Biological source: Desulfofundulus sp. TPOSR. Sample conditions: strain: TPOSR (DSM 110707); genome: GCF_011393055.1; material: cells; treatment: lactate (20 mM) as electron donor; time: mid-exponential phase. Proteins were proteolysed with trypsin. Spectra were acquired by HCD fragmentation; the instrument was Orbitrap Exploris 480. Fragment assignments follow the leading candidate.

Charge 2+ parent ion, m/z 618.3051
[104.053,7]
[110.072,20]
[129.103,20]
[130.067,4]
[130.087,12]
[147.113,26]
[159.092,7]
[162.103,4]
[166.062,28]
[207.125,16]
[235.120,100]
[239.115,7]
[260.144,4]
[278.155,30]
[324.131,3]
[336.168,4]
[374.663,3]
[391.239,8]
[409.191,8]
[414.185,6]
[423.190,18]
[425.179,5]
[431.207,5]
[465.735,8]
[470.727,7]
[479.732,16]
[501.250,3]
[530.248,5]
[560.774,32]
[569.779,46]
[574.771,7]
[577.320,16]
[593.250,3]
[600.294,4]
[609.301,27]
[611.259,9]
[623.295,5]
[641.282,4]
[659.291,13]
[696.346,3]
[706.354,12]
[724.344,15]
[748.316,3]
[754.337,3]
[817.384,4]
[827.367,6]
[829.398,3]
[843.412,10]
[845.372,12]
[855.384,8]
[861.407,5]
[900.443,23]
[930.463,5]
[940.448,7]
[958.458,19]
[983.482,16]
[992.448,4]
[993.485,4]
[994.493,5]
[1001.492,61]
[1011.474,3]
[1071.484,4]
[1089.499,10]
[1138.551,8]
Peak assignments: 104.053 [imm(M)], 110.072 [imm(H)], 129.103 [y1-H2O], 130.087 [y1-NH3], 147.113 [y1], 159.092 [imm(W)], 207.125 [a2], 235.120 [b2], 239.115 [internal-HT], 260.144 [y2-H2O], 278.155 [y2], 324.131 [internal-GHE], 336.168 [b3], 391.239 [y3], 414.185 [b7-H2O++], 423.190 [b7++], 425.179 [internal-TGHE], 470.727 [b8-H2O++], 479.732 [b8++], 501.250 [y8++], 530.248 [b5], 560.774 [y9-H2O++], 569.779 [y9++], 577.320 [y4], 609.301 [precursor-H2O++], 641.282 [b6-H2O], 659.291 [b6], 827.367 [b7-H2O], 845.372 [b7], 900.443 [y7], 930.463 [a8], 940.448 [b8-H2O], 958.458 [b8], 983.482 [y8-H2O], 1001.492 [y8], 1071.484 [b9-H2O], 1089.499 [b9], 1138.551 [y9]
Sequences that fit: {"PHTGHEWLMK": 0.99}
Modified residues: none
Explained intensity: 79%
Stretches of unproven order: G4-H5